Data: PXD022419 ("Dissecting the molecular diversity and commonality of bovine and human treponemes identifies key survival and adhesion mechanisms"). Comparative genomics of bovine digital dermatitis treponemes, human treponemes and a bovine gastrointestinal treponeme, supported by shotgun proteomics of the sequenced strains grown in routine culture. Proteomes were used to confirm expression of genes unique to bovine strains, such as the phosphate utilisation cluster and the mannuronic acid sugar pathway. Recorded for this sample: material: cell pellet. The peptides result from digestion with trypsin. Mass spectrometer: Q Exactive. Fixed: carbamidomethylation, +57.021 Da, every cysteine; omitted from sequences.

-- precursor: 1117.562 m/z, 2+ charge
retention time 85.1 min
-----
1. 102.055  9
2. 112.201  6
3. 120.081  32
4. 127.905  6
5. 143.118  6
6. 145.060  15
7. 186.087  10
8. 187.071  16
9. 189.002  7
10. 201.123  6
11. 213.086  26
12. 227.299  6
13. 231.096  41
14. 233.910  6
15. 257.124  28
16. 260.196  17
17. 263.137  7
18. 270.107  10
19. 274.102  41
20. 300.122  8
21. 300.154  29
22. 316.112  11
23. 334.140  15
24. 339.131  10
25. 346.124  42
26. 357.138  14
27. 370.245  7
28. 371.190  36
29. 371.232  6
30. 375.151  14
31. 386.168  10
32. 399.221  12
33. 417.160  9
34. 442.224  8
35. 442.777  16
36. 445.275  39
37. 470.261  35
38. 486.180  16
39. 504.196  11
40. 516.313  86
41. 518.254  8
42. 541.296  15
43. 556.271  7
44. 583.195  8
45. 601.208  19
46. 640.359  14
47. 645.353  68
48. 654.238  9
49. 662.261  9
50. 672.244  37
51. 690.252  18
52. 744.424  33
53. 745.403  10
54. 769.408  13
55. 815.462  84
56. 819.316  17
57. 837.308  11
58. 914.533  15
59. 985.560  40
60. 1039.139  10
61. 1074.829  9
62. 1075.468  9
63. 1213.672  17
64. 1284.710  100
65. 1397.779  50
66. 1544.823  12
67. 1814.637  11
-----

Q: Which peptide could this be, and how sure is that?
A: SGETEDAFIADLAVAVEAGQIK
Est. probability: 99%

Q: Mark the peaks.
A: 102.055 is immonium E, 120.081 is immonium F, 145.060 is b2, 186.087 is int(GQ), 187.071 is int(GE), 213.086 is int(ET-H2O), 231.096 is int(ET), 257.124 is int(AGQ), 260.196 is y2, 274.102 is b3, 300.154 is int(IAD), 316.112 is int(EDA), 334.140 is int(DAF), 346.124 is int(TED), 357.138 is b4-H2O, 370.245 is y3-H2O, 371.190 is int(ADLA), 371.232 is y3-NH3, 375.151 is b4, 386.168 is int(EAGQ), 399.221 is int(DLAV), 417.160 is int(GETE), 445.275 is y4, 486.180 is b5-H2O, 504.196 is b5, 516.313 is y5, 601.208 is b6-H2O, 645.353 is y6, 662.261 is a7, 672.244 is b7-H2O, 690.252 is b7, 744.424 is y7, 815.462 is y8, 819.316 is b8-H2O, 914.533 is y9, 985.560 is y10, 1213.672 is y12, 1284.710 is y13, 1397.779 is y14

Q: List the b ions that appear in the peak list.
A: b2, b3, b4, b5 and b7.

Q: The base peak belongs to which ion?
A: The peak at m/z 1284.710 comes from y13, that is, the last 13 residues (ADLAVAVEAGQIK), charge 1+.

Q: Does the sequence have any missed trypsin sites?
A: There are none.